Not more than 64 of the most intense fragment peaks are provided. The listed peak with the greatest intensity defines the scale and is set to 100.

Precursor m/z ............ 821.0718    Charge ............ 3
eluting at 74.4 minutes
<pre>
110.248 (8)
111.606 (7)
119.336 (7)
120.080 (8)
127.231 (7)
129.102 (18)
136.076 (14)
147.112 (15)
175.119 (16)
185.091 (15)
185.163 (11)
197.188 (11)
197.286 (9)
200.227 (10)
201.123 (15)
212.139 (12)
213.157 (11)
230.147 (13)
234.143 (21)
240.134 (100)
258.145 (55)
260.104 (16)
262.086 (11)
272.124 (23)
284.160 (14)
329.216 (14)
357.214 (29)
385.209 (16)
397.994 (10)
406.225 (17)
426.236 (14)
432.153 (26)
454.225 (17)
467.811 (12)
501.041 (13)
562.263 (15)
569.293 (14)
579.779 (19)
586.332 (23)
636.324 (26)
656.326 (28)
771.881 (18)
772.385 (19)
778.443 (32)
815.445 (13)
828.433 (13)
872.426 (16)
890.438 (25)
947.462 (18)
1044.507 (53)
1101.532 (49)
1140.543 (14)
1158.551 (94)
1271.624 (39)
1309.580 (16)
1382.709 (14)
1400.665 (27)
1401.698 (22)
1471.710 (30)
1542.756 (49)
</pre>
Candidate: GSIVC[Carbamidomethyl]TTSIAAEIGGPGPHSYTASK (firm)
Mass error: -0.8 ppm
Bond coverage: 17 of 24
Precursor neutral mass: 2460.194 Da
Stretches of unproven order: G1-I3, C5-S8, P18-H19, T22-A23
Annotated peaks:
b3-H2O: 240.134
y12: 1158.551
b3: 258.145
y10: 1044.507
y16: 1542.756
y11: 1101.532
y13: 1271.624
y15: 1471.710
b4: 357.214
y6: 656.326
y14: 1400.665
y13(2+): 636.324
y8: 890.438
internal-AAE: 272.124
y2: 234.143
y16(2+) iso1: 772.385
y12(2+): 579.779
y1-H2O: 129.102
y16(2+): 771.881
y9: 947.462
y4: 406.225
internal-IAAE: 385.209
internal-VC[Carbamidomethyl]: 260.104
y8-H2O: 872.426
y1: 147.112
internal-SI: 201.123
y5: 569.293
a4: 329.216
y12-H2O: 1140.543
imm(Y): 136.076
a3: 230.147
y17(2+): 828.433
internal-C[Carbamidomethyl]T: 262.086

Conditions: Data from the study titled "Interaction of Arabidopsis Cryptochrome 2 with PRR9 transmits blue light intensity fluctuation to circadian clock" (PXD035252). Species: Arabidopsis thaliana. Recorded for this sample: genotype: PRR9:PRR9-GFP transgenic; material: seedlings; treatment: blue light 40 µmol m-2 s-1; time: 5 h blue light from ZT0 (ZT5); medium: MS medium with 3% sucrose; extract: GFP-Trap immunoprecipitation of PRR9-GFP, on-bead trypsin digest. Enzymatic digestion was performed using trypsin. The spectra come from Orbitrap Fusion Lumos, and fragmentation was by HCD.